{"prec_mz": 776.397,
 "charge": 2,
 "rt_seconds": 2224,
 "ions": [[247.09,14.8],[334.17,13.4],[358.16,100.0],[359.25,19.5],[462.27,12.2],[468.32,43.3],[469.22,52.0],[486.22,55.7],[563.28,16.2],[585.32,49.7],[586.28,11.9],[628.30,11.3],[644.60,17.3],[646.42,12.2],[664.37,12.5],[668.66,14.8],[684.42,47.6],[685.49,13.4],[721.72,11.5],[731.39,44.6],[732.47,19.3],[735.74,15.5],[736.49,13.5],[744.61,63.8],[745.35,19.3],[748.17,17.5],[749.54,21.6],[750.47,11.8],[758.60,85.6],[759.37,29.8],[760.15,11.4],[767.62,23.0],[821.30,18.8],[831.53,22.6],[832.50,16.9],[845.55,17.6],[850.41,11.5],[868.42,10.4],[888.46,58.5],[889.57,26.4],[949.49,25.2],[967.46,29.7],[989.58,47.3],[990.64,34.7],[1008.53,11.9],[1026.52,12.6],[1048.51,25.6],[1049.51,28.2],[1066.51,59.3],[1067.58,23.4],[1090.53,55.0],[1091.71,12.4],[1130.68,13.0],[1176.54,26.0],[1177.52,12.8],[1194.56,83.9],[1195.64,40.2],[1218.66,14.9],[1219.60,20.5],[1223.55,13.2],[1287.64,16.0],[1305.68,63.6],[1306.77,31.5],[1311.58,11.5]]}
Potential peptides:
  M(ox)VSQTTGFVVQPNK, probability 0.99
Mods: oxidation on M1
Elemental formula: C67H110N18O22S
Theoretical neutral mass: 1550.7763 Da
Bond coverage: 10 of 13
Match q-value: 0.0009
Observed mass: 1550.779 Da
Explained peaks: b2 = 247.09, b3 = 334.17, y3 = 358.16, y3 isotope = 359.25, b4 = 462.27, y4-18 = 468.32, y4-17 = 469.22, y4 = 486.22, b5 = 563.28, y5 = 585.32, y5 isotope = 586.28, b6 = 664.37, y6 = 684.42, y6 isotope = 685.49, precursor-18(2+) = 767.62, y7 = 831.53, b8-18 = 850.41, b8 = 868.42, y8 = 888.46, y8 isotope = 889.57, b9-18 = 949.49, b9 = 967.46, y9 = 989.58, y9 isotope = 990.64, b10-18 = 1048.51, b10-17 = 1049.51, b10 = 1066.51, b10 isotope = 1067.58, y10 = 1090.53, y10 isotope = 1091.71, b11-18 = 1176.54, b11 = 1194.56, b11 isotope = 1195.64, y11 = 1218.66, y12-18 = 1287.64, y12 = 1305.68, y12 isotope = 1306.77

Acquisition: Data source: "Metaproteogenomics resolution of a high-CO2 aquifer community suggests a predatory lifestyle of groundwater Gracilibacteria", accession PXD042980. Recorded for this sample: organism: groundwater microbial community; material: filtered groundwater biomass; setting: high-CO2 cold-water geyser groundwater; extract: SDS protein extract, in-gel tryptic digest. The sample was digested using trypsin. Fragmentation by CID; spectra measured on LTQ Orbitrap Elite. The fragment scans are low resolution (about ±0.5 m/z).